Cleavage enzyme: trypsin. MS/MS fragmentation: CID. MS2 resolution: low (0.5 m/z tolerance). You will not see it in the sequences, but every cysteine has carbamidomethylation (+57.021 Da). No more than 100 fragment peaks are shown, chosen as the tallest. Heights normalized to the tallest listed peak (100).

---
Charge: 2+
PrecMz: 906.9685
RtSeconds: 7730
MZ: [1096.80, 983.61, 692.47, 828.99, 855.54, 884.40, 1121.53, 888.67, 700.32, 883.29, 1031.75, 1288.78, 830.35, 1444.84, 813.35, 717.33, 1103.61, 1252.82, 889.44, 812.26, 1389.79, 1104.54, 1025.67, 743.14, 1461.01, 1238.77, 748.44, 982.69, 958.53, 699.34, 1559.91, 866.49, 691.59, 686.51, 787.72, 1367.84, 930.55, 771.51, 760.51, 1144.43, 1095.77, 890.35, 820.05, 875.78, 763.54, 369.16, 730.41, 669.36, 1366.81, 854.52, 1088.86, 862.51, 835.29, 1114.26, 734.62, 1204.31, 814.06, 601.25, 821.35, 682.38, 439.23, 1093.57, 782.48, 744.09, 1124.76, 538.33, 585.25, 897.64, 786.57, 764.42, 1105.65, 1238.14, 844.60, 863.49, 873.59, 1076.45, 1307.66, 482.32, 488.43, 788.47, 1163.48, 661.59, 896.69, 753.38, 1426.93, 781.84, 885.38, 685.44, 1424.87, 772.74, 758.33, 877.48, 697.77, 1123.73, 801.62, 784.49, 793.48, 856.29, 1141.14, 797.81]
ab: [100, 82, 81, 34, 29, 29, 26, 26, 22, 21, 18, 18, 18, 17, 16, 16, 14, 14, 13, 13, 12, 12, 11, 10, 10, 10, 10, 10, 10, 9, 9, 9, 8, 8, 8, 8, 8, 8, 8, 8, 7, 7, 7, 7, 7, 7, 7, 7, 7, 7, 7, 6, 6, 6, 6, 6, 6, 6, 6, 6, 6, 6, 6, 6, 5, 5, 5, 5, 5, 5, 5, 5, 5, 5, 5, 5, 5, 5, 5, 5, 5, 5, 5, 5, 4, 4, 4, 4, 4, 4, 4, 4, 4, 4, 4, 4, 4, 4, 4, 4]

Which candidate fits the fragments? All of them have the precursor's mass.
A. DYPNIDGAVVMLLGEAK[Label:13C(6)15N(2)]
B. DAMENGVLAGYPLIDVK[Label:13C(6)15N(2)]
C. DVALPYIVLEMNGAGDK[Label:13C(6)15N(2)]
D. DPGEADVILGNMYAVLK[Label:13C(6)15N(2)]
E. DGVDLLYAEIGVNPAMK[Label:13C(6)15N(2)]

B

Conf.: 0.99
Annotation:
y3: 369.16
y4: 482.32
y6: 692.47
y7: 855.54
y9: 983.61
y10: 1096.80
y12: 1252.82
y13: 1366.81
y14(2+): 748.44
y15(2+): 814.06
b7: 717.33
b8: 830.35
b10: 958.53
b11: 1121.53
b14: 1444.84
b15: 1559.91
b6-NH3: 601.25
b7-H2O: 699.34
b7-NH3: 700.32
b8-NH3: 813.35
b9-NH3: 884.40
b11-H2O: 1103.61
a11: 1093.57
b9-NH3 iso1: 885.38